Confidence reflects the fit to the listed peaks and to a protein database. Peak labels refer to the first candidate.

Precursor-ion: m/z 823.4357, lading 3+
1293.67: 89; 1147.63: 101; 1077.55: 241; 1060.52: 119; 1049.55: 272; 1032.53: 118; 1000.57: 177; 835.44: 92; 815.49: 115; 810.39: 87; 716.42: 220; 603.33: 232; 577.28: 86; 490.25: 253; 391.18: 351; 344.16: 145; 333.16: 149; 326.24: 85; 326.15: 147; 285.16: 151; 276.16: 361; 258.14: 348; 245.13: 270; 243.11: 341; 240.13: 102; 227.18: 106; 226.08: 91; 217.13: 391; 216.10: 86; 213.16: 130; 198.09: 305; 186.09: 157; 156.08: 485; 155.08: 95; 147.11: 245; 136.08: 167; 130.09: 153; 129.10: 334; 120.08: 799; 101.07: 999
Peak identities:
m/z 101.07: a1
m/z 120.08: imm(F)
m/z 129.10: y1-H2O
m/z 130.09: y1-NH3
m/z 136.08: imm(Y)
m/z 147.11: y1
m/z 155.08: PG internal
m/z 186.09: GQ internal
m/z 198.09: NT-H2O internal
m/z 213.16: VL internal
m/z 216.10: NT internal
m/z 217.13: PF-CO internal
m/z 226.08: b2-NH3
m/z 227.18: LL internal
m/z 243.11: b2
m/z 245.13: PF internal
m/z 258.14: y2-H2O
m/z 276.16: y2
m/z 285.16: GQV internal
m/z 326.15: b3-H2O
m/z 326.24: VLL internal
m/z 333.16: FGQ internal
m/z 344.16: b3
m/z 391.18: y3
m/z 490.25: y4
m/z 577.28: PFFGQ internal
m/z 603.33: y5
m/z 716.42: y6
m/z 810.39: b6
m/z 815.49: y7
m/z 1000.57: y9
m/z 1049.55: a9
m/z 1060.52: b9-NH3
m/z 1077.55: b9
m/z 1147.63: y10
Match: (cam)-ANTFYRPGLPFFGQVLLVDEK
Reliability: 0.65
Runners-up: another sequence or form (0.35)
Measured neutral mass: 2467.285 Da

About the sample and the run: The sample was prepared from Rattus norvegicus. Scent marks, urine or clitoral gland extracts diluted in 25 mM ammonium bicarbonate, in-solution trypsin digestion; nanoLC C18 (50 cm) 3-40% acetonitrile gradient, Q Exactive or Q Exactive HF, DDA top-10 HCD, label-free quantification. Sample details: method: nanoLC-MS/MS, data-dependent acquisition, label-free. The digest was prepared with trypsin.